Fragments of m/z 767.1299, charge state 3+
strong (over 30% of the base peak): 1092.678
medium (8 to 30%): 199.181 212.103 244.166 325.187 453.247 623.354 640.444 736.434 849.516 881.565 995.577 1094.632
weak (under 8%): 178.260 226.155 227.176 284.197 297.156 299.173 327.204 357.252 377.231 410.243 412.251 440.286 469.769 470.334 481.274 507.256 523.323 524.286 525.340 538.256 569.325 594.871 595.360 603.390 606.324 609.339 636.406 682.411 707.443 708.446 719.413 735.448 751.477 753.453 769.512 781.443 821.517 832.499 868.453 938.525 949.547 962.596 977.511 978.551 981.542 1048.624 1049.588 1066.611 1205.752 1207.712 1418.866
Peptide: LLGGVT[Formyl]IAQGGVLPNIQAVLLPK
Certainty: 0.80
Also possible: other, probability 0.20
Peak identities:
* 244.166 = y2
* 357.252 = y3
* 470.334 = y4
* 640.444 = y6
* 881.565 = y8
* 1092.678 = y10
* 1205.752 = y11
* 603.390 = y11^2
* 1418.866 = y14
* 227.176 = b2
* 284.197 = b3
* 440.286 = b5
* 569.325 = b6
* 682.411 = b7
* 753.453 = b8
* 938.525 = b10
* 1094.632 = b12
* 1207.712 = b13
* 226.155 = y2-H2O
* 751.477 = y7-NH3
* 594.871 = y11-NH3^2
* 735.448 = b8-H2O
* 199.181 = a2
* 212.103 = int(PN)
* 299.173 = int(QAV)
* 325.187 = int(LPN)
* 327.204 = int(LGGV)
* 453.247 = int(PNIQ)
* 524.286 = int(PNIQA)
* 623.354 = int(PNIQAV)

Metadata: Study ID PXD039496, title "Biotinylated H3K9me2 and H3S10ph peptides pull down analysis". Organism of origin: Mus musculus. The peptides result from digestion with trypsin. Spectra were acquired on Orbitrap Fusion Lumos. The peak lists were processed by MaxQuant, which moves fragments of known charge to their 1+ m/z.